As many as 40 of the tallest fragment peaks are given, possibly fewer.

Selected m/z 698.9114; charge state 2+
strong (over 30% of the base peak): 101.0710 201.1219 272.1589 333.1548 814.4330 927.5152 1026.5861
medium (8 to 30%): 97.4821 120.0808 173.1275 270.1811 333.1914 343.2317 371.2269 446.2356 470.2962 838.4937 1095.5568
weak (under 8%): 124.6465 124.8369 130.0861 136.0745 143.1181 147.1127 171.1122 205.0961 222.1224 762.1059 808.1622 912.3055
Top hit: SIAVVIDPIQSVR [0.90]
PTMs: none
Theoretical neutral mass: 1395.8086 Da
Precursor error: -0.2 ppm
Explained intensity: 66%
Cleavages seen: 5 of 12
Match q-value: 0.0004
Neutral mass: 1395.808 Da
Residues the ladder does not order: S1-I2, D7-R13
Identified fragments: 101.0710 is Imm-Q, 143.1181 is int(AV-CO), 171.1122 is int(AV), 173.1275 is a2, 201.1219 is b2, 270.1811 is int(AVV), 272.1589 is b3, 343.2317 is a4, 371.2269 is b4, 470.2962 is b5, 814.4330 is y7, 927.5152 is y8, 1026.5861 is y9

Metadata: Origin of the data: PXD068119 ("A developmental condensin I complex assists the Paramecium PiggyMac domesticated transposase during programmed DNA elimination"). The sample was obtained from Paramecium tetraurelia. enzyme=trypsin. These spectra were measured on timsTOF Pro 2.